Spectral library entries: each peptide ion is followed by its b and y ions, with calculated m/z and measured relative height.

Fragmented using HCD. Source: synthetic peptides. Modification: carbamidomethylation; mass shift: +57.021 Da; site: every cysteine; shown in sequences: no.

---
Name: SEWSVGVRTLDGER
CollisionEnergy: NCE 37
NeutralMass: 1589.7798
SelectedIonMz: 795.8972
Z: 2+
peak_mz: [175.119, 217.082, 304.162, 361.183, 403.161, 423.725, 476.210, 490.193, 501.754, 551.304, 589.294, 594.820, 687.860, 690.342, 901.453, 1002.500, 1115.584, 1230.611, 1416.675]
intensity: [56.0, 16.0, 2.0, 100.0, 8.0, 3.0, 5.0, 10.0, 2.0, 4.0, 4.0, 3.0, 28.0, 8.0, 3.0, 3.0, 2.0, 51.0, 8.0]
ann: ["y1", "b2", "y2", "y3", "b3", "y7 2+", "y4", "b4", "b9 2+", "y10 2+", "y5", "y11 2+", "y12 2+", "y6", "b8", "b9", "b10", "b11", "b13"]

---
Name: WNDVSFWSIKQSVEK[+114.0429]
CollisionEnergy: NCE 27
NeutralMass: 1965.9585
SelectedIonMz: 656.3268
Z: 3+
peak_mz: [261.156, 301.130, 390.198, 416.156, 489.267, 515.225, 516.788, 576.299, 609.828, 632.311, 683.362, 704.357, 726.878, 749.325, 776.412, 832.452, 833.925, 853.912, 890.947, 945.536, 1032.568, 1218.648, 1391.674, 1452.748]
intensity: [100.0, 21.0, 38.0, 22.0, 12.0, 7.0, 9.0, 10.0, 17.0, 16.0, 12.0, 12.0, 27.0, 7.0, 19.0, 26.0, 42.0, 9.0, 31.0, 10.0, 34.0, 14.0, 5.0, 8.0]
ann: ["y1", "b2", "y2", "b3", "y3", "b4", "y8 2+", "y4", "y9 2+", "b10 2+", "y10 2+", "y5", "y11 2+", "b6", "y12 2+", "y6", "y13 2+", "b14 2+", "y14 2+", "y7", "y8", "y9", "b11", "y11"]

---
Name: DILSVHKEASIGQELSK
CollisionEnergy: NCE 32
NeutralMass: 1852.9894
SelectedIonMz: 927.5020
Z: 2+
peak_mz: [147.113, 229.118, 234.145, 342.202, 347.229, 429.234, 476.271, 528.303, 595.325, 604.330, 661.352, 663.854, 665.362, 689.870, 713.388, 754.391, 756.904, 774.436, 793.457, 810.933, 813.446, 854.449, 861.468, 869.989, 922.499, 932.505, 993.536, 1061.547, 1080.568, 1189.642, 1193.652, 1250.674, 1326.701, 1378.733, 1425.770, 1507.775, 1512.802, 1620.859]
intensity: [24.0, 96.0, 70.0, 47.0, 50.0, 37.0, 29.0, 5.0, 8.0, 9.0, 65.0, 75.0, 46.0, 10.0, 18.0, 33.0, 35.0, 22.0, 33.0, 14.0, 36.0, 8.0, 41.0, 17.0, 24.0, 49.0, 25.0, 93.0, 13.0, 90.0, 26.0, 14.0, 100.0, 12.0, 11.0, 18.0, 19.0, 10.0]
ann: ["y1", "b2", "y2", "b3", "y3", "b4", "y4", "b5", "y11 2+", "y5", "y6", "y12 2+", "b6", "b13 2+", "y13 2+", "b14 2+", "y14 2+", "y7", "b7", "b15 2+", "y15 2+", "b16 2+", "y8", "y16 2+", "b8", "y9", "b9", "y10", "b10", "y11", "b11", "b12", "y12", "b13", "y13", "b14", "y14", "b15"]

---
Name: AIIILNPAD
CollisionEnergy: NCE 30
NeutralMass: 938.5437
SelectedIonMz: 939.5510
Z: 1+
peak_mz: [185.128, 298.213, 302.135, 411.297, 416.178, 524.381, 638.424]
intensity: [20.0, 100.0, 54.0, 75.0, 22.0, 16.0, 4.0]
ann: ["b2", "b3", "y3", "b4", "y4", "b5", "b6"]

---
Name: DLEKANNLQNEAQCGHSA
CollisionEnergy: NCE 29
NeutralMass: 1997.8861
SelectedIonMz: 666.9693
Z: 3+
peak_mz: [177.087, 186.087, 229.118, 314.146, 330.132, 358.161, 371.167, 393.193, 449.735, 486.256, 487.193, 513.764, 531.198, 551.223, 570.786, 635.307, 659.257, 671.336, 730.294, 785.379, 859.336, 885.895, 898.463, 973.379, 1026.521, 1101.438]
intensity: [4.0, 2.0, 34.0, 12.0, 6.0, 13.0, 18.0, 24.0, 14.0, 5.0, 8.0, 4.0, 55.0, 4.0, 13.0, 26.0, 31.0, 26.0, 75.0, 100.0, 30.0, 8.0, 30.0, 75.0, 10.0, 15.0]
ann: ["y2", "y4 2+", "b2", "y3", "y6 2+", "b3", "y4", "b7 2+", "b8 2+", "b4", "y9 2+", "b9 2+", "y5", "y10 2+", "b10 2+", "b11 2+", "y6", "b6", "y7", "b7", "y8", "y16 2+", "b8", "y9", "b9", "y10"]

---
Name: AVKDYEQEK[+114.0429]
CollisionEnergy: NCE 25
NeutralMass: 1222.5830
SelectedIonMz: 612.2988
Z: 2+
peak_mz: [171.113, 261.156, 299.208, 390.198, 414.235, 518.257, 527.246, 576.780, 577.298, 647.299, 706.341, 810.363, 834.399, 925.390, 963.442, 1053.485]
intensity: [21.0, 100.0, 6.0, 41.0, 17.0, 34.0, 66.0, 9.0, 30.0, 23.0, 50.0, 13.0, 32.0, 45.0, 68.0, 57.0]
ann: ["b2", "y1", "b3", "y2", "b4", "y3", "y7 2+", "y8 2+", "b5", "y4", "b6", "y5", "b7", "y6", "b8", "y7"]

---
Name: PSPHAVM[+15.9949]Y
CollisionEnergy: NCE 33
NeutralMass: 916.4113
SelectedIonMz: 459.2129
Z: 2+
peak_mz: [182.081, 185.092, 210.106, 245.624, 295.158, 329.117, 368.676, 419.204, 490.241, 589.309, 636.281, 733.334, 820.366]
intensity: [100.0, 34.0, 12.0, 45.0, 40.0, 44.0, 41.0, 34.0, 60.0, 26.0, 16.0, 18.0, 11.0]
ann: ["y1", "b2", "b4 2+", "b5 2+", "b6 2+", "y2", "b7 2+", "b4", "b5", "b6", "y5", "y6", "y7"]

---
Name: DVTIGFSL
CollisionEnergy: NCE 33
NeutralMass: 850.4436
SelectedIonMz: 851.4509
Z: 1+
peak_mz: [132.102, 215.103, 219.134, 316.150, 366.202, 423.224, 429.234, 486.256, 536.308, 633.324, 637.356, 720.356]
intensity: [4.1, 37.8, 39.2, 100.0, 9.5, 9.5, 4.1, 24.3, 9.5, 4.1, 4.1, 2.7]
ann: ["y1", "b2", "y2", "b3", "y3", "y4", "b4", "b5", "y5", "b6", "y6", "b7"]

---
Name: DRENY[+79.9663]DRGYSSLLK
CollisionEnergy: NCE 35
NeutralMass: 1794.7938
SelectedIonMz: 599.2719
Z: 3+
peak_mz: [147.113, 258.114, 260.197, 272.135, 462.269, 515.193, 543.704, 547.345, 625.235, 668.751, 712.267, 758.250, 768.809, 825.351, 873.277]
intensity: [100.0, 6.0, 27.0, 5.0, 5.0, 15.0, 5.0, 4.0, 21.0, 22.0, 69.0, 5.0, 78.0, 40.0, 14.0]
ann: ["y1", "b4 2+", "y2", "b2", "y8 2+", "b7 2+", "b8 2+", "y5", "b9 2+", "b10 2+", "b11 2+", "b5", "b12 2+", "b13 2+", "b6"]

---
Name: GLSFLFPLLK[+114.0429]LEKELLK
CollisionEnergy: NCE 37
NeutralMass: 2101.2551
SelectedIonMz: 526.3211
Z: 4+
peak_mz: [147.113, 171.113, 258.145, 260.197, 373.281, 405.213, 479.973, 502.324, 518.297, 557.845, 614.387, 630.419, 670.929, 719.456, 759.461, 792.990, 849.532, 872.545, 1114.683, 1227.767, 1340.851, 1437.904]
intensity: [28.0, 22.0, 9.0, 19.0, 8.0, 9.0, 13.0, 9.0, 8.0, 13.0, 39.0, 9.0, 23.0, 100.0, 14.0, 23.0, 6.0, 27.0, 20.0, 16.0, 5.0, 4.0]
ann: ["y1", "b2", "b3", "y2", "y3", "b4", "y11 3+", "y4", "b5", "y8 2+", "y9 2+", "y5", "y10 2+", "y11 2+", "y6", "y12 2+", "y13 2+", "y7", "y8", "y9", "y10", "y11"]

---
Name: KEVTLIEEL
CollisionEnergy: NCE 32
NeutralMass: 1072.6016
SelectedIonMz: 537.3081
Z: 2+
peak_mz: [132.102, 258.145, 261.145, 342.718, 357.213, 390.187, 407.239, 458.261, 571.345, 684.429, 813.472, 942.514]
intensity: [100.0, 10.7, 13.3, 1.3, 22.7, 5.3, 2.7, 13.3, 88.0, 76.0, 68.0, 34.7]
ann: ["y1", "b2", "y2", "b6 2+", "b3", "y3", "b7 2+", "b4", "b5", "b6", "b7", "b8"]

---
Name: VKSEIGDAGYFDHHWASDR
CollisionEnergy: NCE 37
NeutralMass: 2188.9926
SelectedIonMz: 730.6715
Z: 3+
peak_mz: [175.119, 228.171, 290.146, 377.178, 386.180, 448.215, 454.710, 585.757, 634.294, 695.800, 771.353, 817.343, 907.418, 908.412, 1023.439, 1170.508, 1333.571, 1390.592, 1461.629, 1633.678]
intensity: [74.0, 21.0, 8.0, 19.0, 16.0, 49.0, 18.0, 9.0, 100.0, 8.0, 68.0, 19.0, 7.0, 62.0, 23.0, 27.0, 9.0, 20.0, 10.0, 9.0]
ann: ["y1", "b2", "y2", "y3", "y6 2+", "y4", "y7 2+", "y9 2+", "y5", "y11 2+", "y6", "y14 2+", "b16 2+", "y7", "y8", "y9", "y10", "y11", "y12", "y14"]

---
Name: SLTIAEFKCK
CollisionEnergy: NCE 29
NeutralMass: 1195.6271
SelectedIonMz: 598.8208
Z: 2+
peak_mz: [147.113, 201.123, 302.171, 307.143, 391.697, 415.255, 435.238, 448.239, 486.292, 498.763, 555.305, 582.307, 615.335, 711.349, 782.387, 895.471, 996.518, 1050.529]
intensity: [7.0, 43.0, 39.0, 18.0, 7.0, 2.0, 10.0, 11.0, 2.0, 55.0, 7.0, 22.0, 1.0, 27.0, 100.0, 38.0, 57.0, 2.0]
ann: ["y1", "b2", "b3", "y2", "y6 2+", "b4", "y3", "y7 2+", "b5", "y8 2+", "y9 2+", "y4", "b6", "y5", "y6", "y7", "y8", "b9"]

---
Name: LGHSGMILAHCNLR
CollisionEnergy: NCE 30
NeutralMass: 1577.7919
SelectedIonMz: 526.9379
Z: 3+
peak_mz: [171.113, 175.119, 288.203, 292.136, 308.172, 350.171, 385.690, 395.204, 402.246, 405.221, 442.232, 498.774, 509.269, 562.277, 564.294, 583.266, 592.805, 636.321, 646.305, 696.350, 699.336, 704.850, 733.361, 770.373, 809.434, 880.471, 883.457, 996.541, 1184.603]
intensity: [9.6, 24.7, 5.5, 2.7, 32.9, 76.7, 21.9, 6.8, 43.8, 4.1, 15.1, 9.6, 8.2, 80.8, 6.8, 30.1, 34.2, 100.0, 1.4, 38.4, 78.1, 12.3, 13.7, 71.2, 9.6, 12.3, 31.5, 6.8, 1.4]
ann: ["b2", "y1", "y2", "b6 2+", "b3", "y5 2+", "y6 2+", "b4", "y3", "b8 2+", "y7 2+", "y8 2+", "b10 2+", "y4", "y9 2+", "b6", "y10 2+", "y11 2+", "b12 2+", "b7", "y5", "y12 2+", "y13 2+", "y6", "b8", "b9", "y7", "y8", "y10"]